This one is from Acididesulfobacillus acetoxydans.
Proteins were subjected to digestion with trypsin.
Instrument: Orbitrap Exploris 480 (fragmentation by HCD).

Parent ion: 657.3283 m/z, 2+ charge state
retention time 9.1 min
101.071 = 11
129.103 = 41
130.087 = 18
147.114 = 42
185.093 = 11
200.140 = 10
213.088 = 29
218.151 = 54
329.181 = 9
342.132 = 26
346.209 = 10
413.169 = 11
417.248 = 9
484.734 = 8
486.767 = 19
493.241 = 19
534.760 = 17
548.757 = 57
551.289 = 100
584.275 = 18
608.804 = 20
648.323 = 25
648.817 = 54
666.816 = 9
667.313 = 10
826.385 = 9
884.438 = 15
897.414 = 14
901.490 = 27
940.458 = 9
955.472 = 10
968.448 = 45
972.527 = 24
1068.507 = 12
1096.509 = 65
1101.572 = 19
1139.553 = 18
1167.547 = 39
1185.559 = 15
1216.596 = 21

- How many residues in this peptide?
  Peptide length = 13 residues.

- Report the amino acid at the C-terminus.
  Lysine, i.e. K.

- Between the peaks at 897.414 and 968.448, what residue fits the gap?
  The gap equals 71.034 and corresponds to alanine (A), which has a residue mass of 71.037.

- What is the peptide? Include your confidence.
  PDEAGAREAAQAK 99%

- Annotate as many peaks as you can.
  101.07: immonium Q
129.10: y1-H2O
130.09: y1-NH3
147.11: y1
185.09: a2
200.14: y2-H2O
213.09: b2
218.15: y2
329.18: y3-NH3
342.13: b3
346.21: y3
413.17: b4
417.25: y4
486.77: y10++
548.76: b11++
551.29: y11++
584.28: b12++
608.80: y12++
648.32: precursor-H2O++
648.82: precursor-NH3++
897.41: b9
901.49: y9
940.46: a10
968.45: b10
972.53: y10
1068.51: a11
1096.51: b11
1101.57: y11
1139.55: a12
1167.55: b12
1216.60: y12

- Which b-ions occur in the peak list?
  b2, b3, b4, b9, b10, b11 and b12.

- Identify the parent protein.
  Lysine--tRNA ligase (lysS, A0A8S0W1U6), residues 327 to 339.